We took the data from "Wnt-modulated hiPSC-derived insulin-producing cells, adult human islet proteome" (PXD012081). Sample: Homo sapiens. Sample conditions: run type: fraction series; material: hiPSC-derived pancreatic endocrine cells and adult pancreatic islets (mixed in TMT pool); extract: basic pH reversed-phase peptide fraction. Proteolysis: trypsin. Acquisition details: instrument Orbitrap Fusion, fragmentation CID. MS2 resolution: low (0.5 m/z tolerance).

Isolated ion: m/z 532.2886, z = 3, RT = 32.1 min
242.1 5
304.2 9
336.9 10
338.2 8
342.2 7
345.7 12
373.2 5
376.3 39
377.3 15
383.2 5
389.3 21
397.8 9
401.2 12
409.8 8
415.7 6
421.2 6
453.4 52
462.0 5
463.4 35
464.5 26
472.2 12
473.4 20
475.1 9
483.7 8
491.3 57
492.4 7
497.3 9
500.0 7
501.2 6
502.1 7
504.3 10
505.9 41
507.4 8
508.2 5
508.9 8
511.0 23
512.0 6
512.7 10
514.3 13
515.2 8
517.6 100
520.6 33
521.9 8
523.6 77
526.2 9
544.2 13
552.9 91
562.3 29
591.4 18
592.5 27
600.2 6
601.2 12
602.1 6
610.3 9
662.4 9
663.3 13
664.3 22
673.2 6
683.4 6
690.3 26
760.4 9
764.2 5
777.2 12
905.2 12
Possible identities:
1) (tmt)-AESM(ox)LQQADK(tmt), probability 0.99
Chemical formula: C61[13C]8H117N15[15N]2O23S | Mass error: +0.1 ppm | Intensity explained: 42% | Protein match: Plastin-3 (PLS3, P13797) | Protein positions: 337-346 | Protein's organism: Homo sapiens | Neutral mass: 1593.844 Da
Fragment ions: {"y1": 376.3, "y2": 491.3, "y3": 562.3, "y4": 690.3, "y4^2": 345.7, "y5^2": 409.8, "b4": 664.3, "b5^2": 389.3, "b6^2": 453.4, "b7^2": 517.6, "b8^2": 552.9, "b9^2": 610.3, "y2 isotope": 492.4}